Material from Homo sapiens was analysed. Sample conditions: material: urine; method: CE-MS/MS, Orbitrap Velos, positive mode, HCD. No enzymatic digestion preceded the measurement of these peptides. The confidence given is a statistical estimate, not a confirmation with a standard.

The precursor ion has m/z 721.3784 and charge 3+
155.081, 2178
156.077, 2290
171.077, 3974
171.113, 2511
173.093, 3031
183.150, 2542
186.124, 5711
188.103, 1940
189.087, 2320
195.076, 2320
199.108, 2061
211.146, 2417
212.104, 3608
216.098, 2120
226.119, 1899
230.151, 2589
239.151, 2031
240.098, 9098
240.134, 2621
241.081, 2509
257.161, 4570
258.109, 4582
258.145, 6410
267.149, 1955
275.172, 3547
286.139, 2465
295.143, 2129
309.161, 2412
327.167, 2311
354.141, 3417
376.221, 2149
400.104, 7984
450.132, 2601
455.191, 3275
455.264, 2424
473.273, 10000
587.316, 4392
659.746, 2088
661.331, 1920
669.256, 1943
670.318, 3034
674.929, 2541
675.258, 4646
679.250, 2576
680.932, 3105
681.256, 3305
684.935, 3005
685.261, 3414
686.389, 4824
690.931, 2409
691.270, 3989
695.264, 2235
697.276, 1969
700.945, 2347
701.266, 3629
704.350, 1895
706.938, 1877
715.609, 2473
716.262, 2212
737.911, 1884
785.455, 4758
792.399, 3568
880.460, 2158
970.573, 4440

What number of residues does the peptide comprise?
It has 19 residues.

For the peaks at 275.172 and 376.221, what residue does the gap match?
Observed difference: 101.049. Matching residue: threonine (T). Residue mass: 101.048.

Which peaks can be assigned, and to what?
b2-H2O (240.10); b2-NH3 (241.08); y2-H2O (257.16); b2 (258.11); y2-NH3 (258.15); y2 (275.17); int. PTQ (327.17); b3-H2O (354.14); y3 (376.22); b4-H2O (455.19); y4-H2O (455.26); y4 (473.27); y5 (587.32); b6-H2O (670.32); y6 (686.39); y13++ (737.91); y7 (785.46); b8-H2O (880.46); y9 (970.57)

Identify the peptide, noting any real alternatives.
  EQNTKSPLFM[+15.9949]GKVVNPTQK | 99%

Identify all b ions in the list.
b2.